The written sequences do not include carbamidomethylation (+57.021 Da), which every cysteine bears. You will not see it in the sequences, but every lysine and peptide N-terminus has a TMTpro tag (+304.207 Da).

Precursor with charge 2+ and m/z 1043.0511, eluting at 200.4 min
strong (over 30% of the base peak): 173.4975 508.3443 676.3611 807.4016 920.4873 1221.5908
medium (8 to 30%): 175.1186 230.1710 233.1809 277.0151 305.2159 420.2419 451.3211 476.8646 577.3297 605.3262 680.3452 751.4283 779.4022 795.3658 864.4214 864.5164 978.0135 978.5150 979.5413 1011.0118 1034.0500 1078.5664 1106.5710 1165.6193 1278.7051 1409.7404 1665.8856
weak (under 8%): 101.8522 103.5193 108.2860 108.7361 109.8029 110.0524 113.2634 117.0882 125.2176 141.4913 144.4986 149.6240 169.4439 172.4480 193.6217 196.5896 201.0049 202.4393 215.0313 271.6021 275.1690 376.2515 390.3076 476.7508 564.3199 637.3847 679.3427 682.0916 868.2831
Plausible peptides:
1) DGQAMLWDLNEGK 0.99
Mods: only the fixed ones
Elemental formula: C79[13C]14H147N19[15N]4O28S
Theoretical neutral mass: 2084.0858 Da
Precursor error: +0.9 ppm
Bond coverage: 11 of 12
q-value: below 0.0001
Protein: Small ribosomal subunit protein RACK1 (Rack1, P68040)
Protein's organism: Mus musculus
Measured neutral mass: 2084.088 Da
Residues whose order the peaks leave open: G2-Q3
Explained peaks: whole tag (305.2159), b1 (420.2419), y1 (451.3211), y2 (508.3443), a3 (577.3297), b3 (605.3262), y3 (637.3847), b4 (676.3611), y4 (751.4283), a5 (779.4022), b5 (807.4016), y5 (864.5164), b6 (920.4873), y6 (979.5413), parent-H2O^2 (1034.0500), a7 (1078.5664), b7 (1106.5710), y7 (1165.6193), b8 (1221.5908), y8 (1278.7051), y9 (1409.7404)

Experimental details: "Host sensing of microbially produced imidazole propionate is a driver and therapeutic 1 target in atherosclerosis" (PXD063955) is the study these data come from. The sample originates from Mus musculus. Digestion was done with trypsin. The instrument in this experiment was Orbitrap Fusion; ions were fragmented by HCD.